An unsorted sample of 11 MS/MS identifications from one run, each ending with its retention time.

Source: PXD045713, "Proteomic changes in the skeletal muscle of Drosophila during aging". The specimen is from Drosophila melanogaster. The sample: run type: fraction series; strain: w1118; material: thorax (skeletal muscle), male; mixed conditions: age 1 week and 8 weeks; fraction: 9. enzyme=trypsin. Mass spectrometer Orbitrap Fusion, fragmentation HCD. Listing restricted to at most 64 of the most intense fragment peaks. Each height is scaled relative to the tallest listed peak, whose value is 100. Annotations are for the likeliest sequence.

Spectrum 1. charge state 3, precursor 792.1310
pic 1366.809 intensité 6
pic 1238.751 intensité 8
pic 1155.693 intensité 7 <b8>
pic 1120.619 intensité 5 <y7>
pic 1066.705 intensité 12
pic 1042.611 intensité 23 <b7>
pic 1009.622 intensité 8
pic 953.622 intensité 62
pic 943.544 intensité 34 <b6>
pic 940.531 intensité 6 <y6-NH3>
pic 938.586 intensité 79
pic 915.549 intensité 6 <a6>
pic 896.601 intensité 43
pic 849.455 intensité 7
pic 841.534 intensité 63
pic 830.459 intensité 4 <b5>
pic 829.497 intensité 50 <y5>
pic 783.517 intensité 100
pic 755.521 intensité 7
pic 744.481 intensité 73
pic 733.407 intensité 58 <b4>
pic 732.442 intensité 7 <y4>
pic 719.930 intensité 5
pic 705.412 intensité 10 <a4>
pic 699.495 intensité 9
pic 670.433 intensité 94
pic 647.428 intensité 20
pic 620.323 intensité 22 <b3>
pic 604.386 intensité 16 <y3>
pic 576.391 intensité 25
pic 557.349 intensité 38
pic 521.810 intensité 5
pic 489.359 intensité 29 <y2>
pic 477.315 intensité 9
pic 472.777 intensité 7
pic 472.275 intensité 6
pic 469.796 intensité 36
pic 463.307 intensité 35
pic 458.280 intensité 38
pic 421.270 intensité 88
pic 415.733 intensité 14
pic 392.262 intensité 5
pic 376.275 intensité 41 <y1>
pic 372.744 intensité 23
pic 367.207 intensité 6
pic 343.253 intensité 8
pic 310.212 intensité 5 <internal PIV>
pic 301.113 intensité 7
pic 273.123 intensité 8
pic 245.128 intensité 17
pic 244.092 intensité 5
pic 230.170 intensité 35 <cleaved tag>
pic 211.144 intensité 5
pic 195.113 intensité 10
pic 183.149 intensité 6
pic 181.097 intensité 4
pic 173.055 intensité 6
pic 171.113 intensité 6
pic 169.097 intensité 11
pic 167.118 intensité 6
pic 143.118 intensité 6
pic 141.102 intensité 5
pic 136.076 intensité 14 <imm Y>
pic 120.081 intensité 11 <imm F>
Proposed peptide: [+229.1629]-FENLPIVLVYQPQDLK[+229.1629] [99%]
Another precursor seems to contribute: [+229.1629]-IDVLIIGIGDQAPPPALSK[+229.1629]/3 at m/z 792.48, with 458.280 = b2, 463.307 = y2, 557.349 = b3, 576.391 = y3, 647.428 = y4, 670.433 = b4, 744.481 = y5, 783.517 = b5, 841.534 = y6, 896.601 = b6, 938.586 = y7, 953.622 = b7, 1009.622 = y8, 1066.705 = b8, 1238.751 = b10, 1366.809 = b11
Retention time: 140.3 min

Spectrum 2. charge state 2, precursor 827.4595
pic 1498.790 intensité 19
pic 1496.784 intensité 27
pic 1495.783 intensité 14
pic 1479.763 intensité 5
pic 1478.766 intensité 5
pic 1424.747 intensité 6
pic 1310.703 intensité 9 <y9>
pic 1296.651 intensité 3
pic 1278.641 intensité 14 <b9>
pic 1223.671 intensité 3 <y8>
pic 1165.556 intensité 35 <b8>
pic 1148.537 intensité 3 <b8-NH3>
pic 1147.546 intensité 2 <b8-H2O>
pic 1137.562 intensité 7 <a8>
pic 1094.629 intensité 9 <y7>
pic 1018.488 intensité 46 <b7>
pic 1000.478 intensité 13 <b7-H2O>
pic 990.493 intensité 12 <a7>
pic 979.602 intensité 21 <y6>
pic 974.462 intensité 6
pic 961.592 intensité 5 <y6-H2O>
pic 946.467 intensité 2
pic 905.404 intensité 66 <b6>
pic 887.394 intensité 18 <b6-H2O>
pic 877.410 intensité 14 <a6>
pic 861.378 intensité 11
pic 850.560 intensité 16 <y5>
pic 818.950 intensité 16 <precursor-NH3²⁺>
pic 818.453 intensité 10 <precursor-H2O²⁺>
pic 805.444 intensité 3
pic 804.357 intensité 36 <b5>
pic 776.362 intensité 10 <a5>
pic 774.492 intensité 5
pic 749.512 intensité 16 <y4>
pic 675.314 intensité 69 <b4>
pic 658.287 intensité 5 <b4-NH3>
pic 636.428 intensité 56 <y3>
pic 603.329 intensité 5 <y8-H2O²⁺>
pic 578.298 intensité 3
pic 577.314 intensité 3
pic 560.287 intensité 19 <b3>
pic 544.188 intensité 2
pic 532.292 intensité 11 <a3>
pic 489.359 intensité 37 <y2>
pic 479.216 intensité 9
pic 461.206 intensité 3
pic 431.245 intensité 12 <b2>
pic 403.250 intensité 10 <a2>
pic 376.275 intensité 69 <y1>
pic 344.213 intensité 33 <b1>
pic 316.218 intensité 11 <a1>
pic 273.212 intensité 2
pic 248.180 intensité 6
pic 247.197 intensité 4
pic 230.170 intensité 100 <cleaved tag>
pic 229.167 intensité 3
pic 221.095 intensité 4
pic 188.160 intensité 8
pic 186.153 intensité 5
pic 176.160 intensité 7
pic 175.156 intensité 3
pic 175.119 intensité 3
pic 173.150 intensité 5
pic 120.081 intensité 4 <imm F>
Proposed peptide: [+229.1629]-NSEDETIFLK[+229.1629] [99%]
Retention time: 72.0 min

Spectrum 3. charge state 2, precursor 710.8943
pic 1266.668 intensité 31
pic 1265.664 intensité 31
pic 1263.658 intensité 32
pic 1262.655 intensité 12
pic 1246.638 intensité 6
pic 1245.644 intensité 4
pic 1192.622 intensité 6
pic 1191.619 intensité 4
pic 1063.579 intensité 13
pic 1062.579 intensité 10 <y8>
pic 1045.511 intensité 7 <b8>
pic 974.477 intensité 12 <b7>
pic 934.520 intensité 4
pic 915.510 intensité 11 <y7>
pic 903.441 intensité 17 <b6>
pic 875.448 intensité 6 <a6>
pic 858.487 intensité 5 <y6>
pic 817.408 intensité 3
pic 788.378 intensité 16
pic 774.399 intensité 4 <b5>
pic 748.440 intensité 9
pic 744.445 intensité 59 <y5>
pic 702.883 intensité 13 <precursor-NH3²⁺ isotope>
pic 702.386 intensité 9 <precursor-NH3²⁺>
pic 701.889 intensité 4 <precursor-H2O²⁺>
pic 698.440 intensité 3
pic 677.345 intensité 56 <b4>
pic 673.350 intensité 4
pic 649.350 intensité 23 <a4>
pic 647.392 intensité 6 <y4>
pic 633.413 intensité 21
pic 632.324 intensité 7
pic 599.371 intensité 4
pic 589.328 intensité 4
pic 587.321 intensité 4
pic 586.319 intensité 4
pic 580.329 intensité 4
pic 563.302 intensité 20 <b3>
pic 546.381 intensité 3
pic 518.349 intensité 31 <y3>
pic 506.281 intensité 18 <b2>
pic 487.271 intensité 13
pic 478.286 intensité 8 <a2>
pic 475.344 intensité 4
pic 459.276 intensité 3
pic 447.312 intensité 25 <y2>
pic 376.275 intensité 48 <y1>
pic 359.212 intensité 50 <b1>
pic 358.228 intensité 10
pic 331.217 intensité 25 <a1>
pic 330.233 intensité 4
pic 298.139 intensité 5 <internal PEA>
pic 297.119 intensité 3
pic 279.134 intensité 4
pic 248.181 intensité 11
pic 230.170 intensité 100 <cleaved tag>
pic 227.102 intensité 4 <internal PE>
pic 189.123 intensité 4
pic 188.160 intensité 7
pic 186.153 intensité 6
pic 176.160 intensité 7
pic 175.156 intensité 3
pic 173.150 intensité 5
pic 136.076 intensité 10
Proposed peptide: [+229.1629]-EFGNPEAAK[+229.1629] [99%]
Retention time: 41.5 min

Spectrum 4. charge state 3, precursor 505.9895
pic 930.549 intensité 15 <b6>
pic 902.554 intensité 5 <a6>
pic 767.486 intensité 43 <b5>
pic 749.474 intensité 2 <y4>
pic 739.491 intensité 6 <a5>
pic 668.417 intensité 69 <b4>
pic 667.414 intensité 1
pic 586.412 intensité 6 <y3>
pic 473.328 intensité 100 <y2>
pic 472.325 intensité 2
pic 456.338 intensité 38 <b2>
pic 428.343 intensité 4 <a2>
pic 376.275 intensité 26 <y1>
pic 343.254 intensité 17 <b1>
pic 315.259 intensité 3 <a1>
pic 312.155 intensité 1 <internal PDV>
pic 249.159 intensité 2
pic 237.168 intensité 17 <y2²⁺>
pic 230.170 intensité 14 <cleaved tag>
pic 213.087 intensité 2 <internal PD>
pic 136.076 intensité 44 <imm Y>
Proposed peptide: [+229.1629]-LIPDVYLPK[+229.1629] [99%]
Retention time: 114.3 min

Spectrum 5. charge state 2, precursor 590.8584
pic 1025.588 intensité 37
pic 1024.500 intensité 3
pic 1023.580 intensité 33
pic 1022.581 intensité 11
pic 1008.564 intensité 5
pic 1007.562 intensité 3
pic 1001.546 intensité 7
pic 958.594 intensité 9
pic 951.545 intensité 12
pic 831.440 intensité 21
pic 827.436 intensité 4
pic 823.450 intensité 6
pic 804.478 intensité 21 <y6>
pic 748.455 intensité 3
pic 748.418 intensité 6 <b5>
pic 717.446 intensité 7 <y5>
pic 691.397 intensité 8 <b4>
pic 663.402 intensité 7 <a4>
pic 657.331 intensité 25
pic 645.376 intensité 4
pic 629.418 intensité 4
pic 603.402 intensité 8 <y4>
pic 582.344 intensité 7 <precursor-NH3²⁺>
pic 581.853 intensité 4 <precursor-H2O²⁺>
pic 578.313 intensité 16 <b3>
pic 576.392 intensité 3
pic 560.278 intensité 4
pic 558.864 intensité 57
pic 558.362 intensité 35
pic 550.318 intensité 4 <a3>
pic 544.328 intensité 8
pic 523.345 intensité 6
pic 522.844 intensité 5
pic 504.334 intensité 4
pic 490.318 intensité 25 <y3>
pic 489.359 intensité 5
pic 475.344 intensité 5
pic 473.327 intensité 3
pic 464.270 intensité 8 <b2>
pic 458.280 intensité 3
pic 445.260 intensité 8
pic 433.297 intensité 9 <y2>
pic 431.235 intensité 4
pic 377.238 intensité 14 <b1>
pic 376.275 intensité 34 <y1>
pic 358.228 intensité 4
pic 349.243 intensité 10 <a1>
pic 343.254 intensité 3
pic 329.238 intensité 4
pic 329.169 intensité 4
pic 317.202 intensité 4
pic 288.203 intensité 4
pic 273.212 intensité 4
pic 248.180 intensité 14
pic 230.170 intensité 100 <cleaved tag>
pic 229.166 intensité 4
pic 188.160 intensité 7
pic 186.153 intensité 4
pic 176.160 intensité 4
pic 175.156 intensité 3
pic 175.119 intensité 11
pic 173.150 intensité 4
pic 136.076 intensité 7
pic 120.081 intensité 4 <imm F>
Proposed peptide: [+229.1629]-FSNLGGK[+229.1629] [99%]
Retention time: 50.4 min

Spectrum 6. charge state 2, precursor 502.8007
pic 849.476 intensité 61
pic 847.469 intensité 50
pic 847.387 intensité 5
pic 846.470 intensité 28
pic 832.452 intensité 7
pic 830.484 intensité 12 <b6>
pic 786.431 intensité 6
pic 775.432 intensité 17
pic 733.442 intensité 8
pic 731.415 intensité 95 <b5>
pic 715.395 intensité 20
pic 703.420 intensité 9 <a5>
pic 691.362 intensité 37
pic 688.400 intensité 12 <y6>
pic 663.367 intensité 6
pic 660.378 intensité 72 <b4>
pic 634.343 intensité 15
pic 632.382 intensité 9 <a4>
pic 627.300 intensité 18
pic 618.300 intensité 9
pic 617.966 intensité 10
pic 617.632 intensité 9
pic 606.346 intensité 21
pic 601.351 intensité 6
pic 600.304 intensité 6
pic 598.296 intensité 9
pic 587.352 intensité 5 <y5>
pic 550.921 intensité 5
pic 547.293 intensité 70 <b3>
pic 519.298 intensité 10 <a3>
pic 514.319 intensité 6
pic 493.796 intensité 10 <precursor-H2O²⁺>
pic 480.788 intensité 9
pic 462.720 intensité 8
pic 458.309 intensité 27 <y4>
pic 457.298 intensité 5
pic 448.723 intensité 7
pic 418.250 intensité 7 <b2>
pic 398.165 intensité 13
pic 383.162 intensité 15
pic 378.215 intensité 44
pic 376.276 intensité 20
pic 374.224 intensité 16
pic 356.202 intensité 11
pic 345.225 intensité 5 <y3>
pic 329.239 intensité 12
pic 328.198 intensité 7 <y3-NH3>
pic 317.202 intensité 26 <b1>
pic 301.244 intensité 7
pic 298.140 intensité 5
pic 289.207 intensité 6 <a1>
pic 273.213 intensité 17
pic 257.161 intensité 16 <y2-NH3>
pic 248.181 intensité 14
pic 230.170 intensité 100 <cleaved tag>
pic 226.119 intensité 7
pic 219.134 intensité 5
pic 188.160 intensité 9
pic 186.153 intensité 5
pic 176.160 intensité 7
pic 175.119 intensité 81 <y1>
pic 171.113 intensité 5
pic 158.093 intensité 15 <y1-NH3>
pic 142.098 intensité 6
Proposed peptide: [+229.1629]-STELAVR [99%]
Retention time: 33.2 min

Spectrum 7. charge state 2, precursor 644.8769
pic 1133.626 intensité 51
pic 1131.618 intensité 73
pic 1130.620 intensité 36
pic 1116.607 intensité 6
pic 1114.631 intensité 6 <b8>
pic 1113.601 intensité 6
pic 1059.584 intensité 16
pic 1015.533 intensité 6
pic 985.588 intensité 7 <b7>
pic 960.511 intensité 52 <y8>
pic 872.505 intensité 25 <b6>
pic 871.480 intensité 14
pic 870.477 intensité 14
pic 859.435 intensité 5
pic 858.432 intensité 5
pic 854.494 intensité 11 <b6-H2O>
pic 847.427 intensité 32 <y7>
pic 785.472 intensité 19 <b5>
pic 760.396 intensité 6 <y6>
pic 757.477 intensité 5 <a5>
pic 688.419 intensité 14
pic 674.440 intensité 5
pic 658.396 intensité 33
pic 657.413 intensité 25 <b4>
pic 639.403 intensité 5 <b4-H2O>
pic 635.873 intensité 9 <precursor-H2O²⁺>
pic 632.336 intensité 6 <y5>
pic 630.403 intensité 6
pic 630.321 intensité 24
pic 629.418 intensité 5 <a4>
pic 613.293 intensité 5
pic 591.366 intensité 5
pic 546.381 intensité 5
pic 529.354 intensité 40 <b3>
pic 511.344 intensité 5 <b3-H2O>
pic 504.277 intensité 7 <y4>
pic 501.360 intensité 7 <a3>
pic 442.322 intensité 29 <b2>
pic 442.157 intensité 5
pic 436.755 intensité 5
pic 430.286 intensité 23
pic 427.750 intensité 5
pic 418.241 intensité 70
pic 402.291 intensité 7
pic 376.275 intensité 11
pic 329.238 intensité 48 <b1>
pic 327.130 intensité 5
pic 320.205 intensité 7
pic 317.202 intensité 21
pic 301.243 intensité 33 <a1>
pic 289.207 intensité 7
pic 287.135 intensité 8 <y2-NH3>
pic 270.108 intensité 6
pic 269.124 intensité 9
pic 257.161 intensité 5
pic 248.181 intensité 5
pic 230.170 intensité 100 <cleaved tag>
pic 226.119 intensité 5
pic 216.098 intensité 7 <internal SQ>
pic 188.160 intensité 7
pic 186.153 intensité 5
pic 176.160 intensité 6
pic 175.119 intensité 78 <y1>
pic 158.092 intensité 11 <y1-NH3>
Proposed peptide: [+229.1629]-VISQQSLER [99%]
Retention time: 38.2 min

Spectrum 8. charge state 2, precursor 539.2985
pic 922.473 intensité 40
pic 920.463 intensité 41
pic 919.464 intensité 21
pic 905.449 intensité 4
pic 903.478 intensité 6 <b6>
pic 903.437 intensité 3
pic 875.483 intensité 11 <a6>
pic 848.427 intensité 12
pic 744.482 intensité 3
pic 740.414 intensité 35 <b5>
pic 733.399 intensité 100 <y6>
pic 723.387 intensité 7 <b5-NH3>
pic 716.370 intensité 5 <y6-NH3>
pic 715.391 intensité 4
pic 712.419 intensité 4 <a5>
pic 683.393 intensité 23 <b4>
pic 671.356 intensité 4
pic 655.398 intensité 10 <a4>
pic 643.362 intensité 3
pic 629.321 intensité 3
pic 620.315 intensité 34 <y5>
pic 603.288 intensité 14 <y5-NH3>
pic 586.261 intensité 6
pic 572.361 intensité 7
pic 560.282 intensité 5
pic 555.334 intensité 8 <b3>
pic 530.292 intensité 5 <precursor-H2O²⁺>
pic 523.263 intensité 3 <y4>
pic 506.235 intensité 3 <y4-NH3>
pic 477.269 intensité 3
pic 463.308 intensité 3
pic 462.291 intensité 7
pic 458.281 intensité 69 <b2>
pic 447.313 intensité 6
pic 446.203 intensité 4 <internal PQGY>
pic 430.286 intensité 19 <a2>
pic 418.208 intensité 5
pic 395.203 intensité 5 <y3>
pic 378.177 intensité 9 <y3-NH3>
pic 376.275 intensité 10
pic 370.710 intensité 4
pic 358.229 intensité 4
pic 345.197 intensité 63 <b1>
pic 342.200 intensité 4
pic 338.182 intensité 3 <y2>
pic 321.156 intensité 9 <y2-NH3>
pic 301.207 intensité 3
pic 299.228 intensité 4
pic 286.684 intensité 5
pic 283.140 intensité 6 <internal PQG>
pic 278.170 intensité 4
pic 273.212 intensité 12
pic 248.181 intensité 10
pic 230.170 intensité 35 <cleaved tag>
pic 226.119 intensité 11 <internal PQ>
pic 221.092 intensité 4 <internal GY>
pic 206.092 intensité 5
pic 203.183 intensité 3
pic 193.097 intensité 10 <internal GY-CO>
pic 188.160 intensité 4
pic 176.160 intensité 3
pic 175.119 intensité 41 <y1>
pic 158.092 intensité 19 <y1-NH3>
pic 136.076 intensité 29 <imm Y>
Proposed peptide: [+229.1629]-DLPQGYR [99%]
Retention time: 33.3 min

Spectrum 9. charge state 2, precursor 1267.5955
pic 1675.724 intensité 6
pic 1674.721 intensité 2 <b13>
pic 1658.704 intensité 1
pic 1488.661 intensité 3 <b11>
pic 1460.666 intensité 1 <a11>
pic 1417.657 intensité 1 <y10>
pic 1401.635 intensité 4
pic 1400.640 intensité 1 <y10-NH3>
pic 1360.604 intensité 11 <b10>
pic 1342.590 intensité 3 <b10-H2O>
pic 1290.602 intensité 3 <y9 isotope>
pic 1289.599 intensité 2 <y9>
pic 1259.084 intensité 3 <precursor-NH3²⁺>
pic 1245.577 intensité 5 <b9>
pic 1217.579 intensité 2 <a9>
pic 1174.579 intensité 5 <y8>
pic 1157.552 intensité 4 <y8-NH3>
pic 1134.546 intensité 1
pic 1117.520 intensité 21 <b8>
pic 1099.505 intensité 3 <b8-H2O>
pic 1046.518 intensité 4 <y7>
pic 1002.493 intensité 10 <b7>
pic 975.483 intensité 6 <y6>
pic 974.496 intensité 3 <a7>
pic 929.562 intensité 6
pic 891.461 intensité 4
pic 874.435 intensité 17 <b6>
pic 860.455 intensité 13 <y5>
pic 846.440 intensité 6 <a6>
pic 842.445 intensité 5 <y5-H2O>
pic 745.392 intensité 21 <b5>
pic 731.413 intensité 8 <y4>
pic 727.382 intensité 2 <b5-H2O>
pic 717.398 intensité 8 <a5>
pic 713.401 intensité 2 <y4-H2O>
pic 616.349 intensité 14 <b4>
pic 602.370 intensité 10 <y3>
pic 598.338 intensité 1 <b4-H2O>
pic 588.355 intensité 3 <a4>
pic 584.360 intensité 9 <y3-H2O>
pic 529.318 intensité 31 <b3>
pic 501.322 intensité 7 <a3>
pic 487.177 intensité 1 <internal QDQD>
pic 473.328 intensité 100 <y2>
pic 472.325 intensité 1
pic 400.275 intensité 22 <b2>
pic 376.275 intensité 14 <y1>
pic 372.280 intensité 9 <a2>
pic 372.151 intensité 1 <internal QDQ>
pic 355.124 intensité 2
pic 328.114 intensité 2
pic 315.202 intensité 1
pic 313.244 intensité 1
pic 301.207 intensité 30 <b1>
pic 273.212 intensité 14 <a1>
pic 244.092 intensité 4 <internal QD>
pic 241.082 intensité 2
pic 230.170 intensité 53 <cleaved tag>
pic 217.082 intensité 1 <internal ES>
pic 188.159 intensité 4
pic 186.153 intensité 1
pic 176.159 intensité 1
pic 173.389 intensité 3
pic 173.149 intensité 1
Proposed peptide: [+229.1629]-AVESEEQDQDQADEEEPK[+229.1629] [99%]
Retention time: 31.4 min

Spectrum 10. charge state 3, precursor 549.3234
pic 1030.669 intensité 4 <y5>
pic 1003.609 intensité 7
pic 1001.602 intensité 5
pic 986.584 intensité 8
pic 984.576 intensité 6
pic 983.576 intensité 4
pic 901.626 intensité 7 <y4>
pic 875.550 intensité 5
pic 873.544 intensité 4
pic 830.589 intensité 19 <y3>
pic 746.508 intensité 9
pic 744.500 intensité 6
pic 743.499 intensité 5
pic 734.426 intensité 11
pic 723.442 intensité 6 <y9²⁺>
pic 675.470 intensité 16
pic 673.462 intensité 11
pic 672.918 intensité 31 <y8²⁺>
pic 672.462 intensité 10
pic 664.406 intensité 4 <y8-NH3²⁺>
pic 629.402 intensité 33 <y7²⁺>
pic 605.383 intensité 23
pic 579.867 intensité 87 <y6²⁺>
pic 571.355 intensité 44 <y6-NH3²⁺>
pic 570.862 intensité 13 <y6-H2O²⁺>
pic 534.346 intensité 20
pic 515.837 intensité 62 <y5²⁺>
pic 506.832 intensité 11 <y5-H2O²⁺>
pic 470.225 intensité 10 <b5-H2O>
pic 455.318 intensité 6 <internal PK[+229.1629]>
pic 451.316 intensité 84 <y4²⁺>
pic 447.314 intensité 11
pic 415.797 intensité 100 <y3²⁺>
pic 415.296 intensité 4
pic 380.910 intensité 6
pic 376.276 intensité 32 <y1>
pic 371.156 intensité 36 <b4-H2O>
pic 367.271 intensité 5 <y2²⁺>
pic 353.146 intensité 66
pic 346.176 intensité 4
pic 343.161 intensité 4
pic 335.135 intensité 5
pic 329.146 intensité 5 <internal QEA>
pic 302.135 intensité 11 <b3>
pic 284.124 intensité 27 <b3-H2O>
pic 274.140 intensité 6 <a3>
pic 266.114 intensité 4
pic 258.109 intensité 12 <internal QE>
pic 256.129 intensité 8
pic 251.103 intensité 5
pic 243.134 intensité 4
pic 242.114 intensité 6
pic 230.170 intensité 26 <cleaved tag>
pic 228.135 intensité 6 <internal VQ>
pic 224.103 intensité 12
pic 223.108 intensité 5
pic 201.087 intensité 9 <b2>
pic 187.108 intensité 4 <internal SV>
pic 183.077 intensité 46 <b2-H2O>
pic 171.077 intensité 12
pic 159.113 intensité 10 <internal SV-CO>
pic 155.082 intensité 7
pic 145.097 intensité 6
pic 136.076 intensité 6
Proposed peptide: [+42.0106]-SATSVQEAPK[+229.1629]K[+229.1629] [99%]
Retention time: 33.1 min

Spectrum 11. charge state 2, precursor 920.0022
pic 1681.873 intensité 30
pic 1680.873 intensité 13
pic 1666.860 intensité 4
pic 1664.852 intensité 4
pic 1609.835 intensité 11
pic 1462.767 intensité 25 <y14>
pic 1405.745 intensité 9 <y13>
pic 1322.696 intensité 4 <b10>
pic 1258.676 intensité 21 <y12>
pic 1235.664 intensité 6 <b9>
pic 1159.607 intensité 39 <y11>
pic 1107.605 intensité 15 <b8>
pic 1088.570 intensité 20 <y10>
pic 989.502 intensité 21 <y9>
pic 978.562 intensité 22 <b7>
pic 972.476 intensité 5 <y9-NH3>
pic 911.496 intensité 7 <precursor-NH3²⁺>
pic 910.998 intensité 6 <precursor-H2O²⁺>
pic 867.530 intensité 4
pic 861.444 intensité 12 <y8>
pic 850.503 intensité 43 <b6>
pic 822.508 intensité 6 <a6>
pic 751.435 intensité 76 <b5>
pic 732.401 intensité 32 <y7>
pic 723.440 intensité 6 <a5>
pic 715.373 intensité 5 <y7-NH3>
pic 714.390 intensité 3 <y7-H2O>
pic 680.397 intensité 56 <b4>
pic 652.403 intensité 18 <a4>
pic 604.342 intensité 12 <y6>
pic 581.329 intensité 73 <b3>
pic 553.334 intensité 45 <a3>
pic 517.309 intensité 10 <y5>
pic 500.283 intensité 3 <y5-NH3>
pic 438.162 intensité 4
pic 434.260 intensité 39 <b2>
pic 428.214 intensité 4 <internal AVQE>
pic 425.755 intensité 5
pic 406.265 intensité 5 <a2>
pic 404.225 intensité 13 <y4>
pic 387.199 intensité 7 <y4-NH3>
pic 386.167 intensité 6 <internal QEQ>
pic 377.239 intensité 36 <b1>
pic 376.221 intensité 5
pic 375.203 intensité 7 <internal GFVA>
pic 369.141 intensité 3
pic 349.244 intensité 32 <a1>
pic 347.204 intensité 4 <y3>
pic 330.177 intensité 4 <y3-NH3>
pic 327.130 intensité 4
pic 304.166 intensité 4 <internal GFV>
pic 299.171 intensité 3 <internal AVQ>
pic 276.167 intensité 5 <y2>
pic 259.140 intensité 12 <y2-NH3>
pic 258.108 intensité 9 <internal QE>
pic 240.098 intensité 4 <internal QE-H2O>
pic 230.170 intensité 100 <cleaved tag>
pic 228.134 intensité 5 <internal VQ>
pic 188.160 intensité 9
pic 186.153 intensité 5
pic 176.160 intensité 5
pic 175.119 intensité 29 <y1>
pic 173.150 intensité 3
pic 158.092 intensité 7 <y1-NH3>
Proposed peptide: [+229.1629]-FGFVAVQEQSLGATR [99%]
Retention time: 88.9 min